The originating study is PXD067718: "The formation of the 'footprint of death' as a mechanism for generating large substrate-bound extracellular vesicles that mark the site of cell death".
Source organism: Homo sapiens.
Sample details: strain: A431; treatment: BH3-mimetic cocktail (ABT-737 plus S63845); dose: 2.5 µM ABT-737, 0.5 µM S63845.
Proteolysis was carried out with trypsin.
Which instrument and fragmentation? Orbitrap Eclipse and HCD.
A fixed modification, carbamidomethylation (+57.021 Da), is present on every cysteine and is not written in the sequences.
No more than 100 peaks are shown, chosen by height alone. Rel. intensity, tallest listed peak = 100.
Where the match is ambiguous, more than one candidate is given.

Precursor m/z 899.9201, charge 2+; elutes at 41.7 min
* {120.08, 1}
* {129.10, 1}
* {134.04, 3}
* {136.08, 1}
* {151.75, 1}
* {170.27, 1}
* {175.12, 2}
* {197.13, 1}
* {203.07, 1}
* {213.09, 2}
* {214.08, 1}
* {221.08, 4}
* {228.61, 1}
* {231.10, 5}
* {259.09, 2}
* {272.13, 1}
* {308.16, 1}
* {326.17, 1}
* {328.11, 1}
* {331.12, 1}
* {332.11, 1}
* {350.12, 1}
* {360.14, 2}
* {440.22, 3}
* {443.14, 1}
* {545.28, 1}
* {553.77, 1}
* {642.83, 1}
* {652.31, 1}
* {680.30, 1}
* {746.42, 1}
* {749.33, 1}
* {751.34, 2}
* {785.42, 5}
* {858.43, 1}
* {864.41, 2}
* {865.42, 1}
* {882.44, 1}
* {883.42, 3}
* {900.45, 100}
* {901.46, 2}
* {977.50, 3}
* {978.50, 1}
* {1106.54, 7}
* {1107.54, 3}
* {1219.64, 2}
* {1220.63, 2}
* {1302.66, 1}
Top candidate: GSSPDVHALLEITEESD
Estimated confidence: 99%
Chemical formula: C75H119N19O32
Theoretical neutral mass: 1797.8269 Da
Bond coverage: 9 of 16
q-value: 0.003
Protein: Caveolae-associated protein 1 (CAVIN1, Q6NZI2)
Location: 364-380
Species: Homo sapiens
Observed mass: 1797.826 Da
Specificity: one end was not made by the enzyme
Order taken from the database: G1-H7, T13-E14
Ion assignments:
* 134.04 = y(1)
* 203.07 = y(2)-H2O
* 213.09 = internal-PD
* 214.08 = b(3)-H2O
* 221.08 = y(2)
* 231.10 = internal-TE
* 259.09 = internal-EE
* 332.11 = y(3)-H2O
* 350.12 = y(3)
* 360.14 = internal-TEE
* 553.77 = b(11)^2
* 680.30 = b(7)
* 751.34 = b(8)
* 864.41 = b(9)
* 977.50 = b(10)
* 978.50 = b(10) isotope
* 1106.54 = b(11)
* 1107.54 = b(11) isotope
* 1219.64 = b(12)
* 1220.63 = b(12) isotope
* 1302.66 = b(13)-H2O